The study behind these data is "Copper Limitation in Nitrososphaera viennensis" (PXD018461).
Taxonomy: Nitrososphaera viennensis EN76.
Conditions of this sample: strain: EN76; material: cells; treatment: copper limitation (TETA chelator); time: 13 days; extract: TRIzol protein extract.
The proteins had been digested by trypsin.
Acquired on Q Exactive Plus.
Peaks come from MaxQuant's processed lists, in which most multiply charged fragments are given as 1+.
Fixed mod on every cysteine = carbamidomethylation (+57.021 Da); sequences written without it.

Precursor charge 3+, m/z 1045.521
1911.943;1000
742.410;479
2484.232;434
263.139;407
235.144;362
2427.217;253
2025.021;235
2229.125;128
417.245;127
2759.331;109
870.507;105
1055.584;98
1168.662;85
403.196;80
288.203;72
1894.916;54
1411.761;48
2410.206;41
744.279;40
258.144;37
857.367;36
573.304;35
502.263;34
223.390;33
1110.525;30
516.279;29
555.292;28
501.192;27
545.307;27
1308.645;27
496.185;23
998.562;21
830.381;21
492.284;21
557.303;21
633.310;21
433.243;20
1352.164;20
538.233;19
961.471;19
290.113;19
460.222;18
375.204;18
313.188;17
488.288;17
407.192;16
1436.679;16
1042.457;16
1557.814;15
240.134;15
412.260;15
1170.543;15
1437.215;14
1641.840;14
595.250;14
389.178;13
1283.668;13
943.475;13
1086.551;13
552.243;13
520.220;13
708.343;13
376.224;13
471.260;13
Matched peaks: 235.14: a2+ | 240.13: internal-IGS-H2O | 258.14: internal-IGS | 263.14: b2+ | 288.20: y2+ | 376.22: b3+ | 403.20: internal-PTGF | 417.25: y3+ | 433.24: b4+ | 501.19: internal-PSSND | 502.26: b5-H2O+ | 516.28: internal-PTGFL | 633.31: b6-H2O+ | 708.34: b7+ | 742.41: y6+ | 870.51: y7+ | 998.56: y8+ | 1055.58: y9+ | 1086.55: y19++ | 1110.53: b11+ | 1168.66: y10+ | 1411.76: y12+ | 1894.92: y17-NH3+ | 1911.94: y17+ | 2025.02: y18+ | 2229.13: y20+ | 2410.21: y22-NH3+ | 2427.22: y22+ | 2484.23: y23+ | 2759.33: y26+
Possible identities:
- YVIGSMGPTGFLPSSNDQDLGQKPLDEIR	0.99
Bonds covered: 17 of 28 | Source protein: methionine synthase (metH1, A0A060HUY2) | Protein positions: 115-143 | Taxon: Nitrososphaera viennensis | Observed mass: 3133.541 Da